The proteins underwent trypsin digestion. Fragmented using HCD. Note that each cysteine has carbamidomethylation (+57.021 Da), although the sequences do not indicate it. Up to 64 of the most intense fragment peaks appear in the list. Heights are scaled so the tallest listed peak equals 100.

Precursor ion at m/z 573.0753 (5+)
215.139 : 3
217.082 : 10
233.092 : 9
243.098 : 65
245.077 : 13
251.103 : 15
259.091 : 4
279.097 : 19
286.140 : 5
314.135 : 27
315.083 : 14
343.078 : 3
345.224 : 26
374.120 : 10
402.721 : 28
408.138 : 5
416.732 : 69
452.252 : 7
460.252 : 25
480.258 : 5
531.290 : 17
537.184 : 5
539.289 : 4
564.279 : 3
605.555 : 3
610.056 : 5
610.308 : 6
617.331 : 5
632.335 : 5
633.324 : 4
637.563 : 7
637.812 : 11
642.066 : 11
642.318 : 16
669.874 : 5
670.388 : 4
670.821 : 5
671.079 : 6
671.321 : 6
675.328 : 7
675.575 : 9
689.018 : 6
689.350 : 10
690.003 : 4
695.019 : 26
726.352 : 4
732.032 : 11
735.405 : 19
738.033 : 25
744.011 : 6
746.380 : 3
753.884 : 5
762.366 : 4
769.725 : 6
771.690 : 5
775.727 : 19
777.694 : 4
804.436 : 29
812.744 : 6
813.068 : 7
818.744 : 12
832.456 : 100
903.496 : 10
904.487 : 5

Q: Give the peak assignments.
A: 345.224: y3 +GLR; 460.252: y4 +D; 531.290: y5 +A; 632.335: y6 +T; 689.350: y7 +G; 746.380: y8 +G; 753.884: y14++; 695.019: y19+++; 738.033: y20+++ +E; 775.727: y21+++ +L; 818.744: y22+++ +E; 279.097: b2 +YD; 408.138: b3 +E; 537.184: b4 +E; 744.011: b19+++; 777.694: b20+++ +T; 251.103: a2; 286.140: int. DGL; 374.120: int. DEE

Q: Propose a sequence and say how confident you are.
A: YDEELEGERPHSFRLEQGGTADGLR
Confidence: 0.99
Next best: none

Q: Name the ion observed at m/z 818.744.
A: The peak at m/z 818.744 is y22+++: the last 22 residues (ELEGERPHSFRLEQGGTADGLR), charge 3+.

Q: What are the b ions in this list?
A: b2, b3, b4, b19 and b20.

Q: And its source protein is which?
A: U4/U6.U5 tri-snRNP-associated protein 1 (SART1, O43290), residues 337 to 361.

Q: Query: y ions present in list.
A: y3, y4, y5, y6, y7, y8, y14, y19, y20, y21 and y22.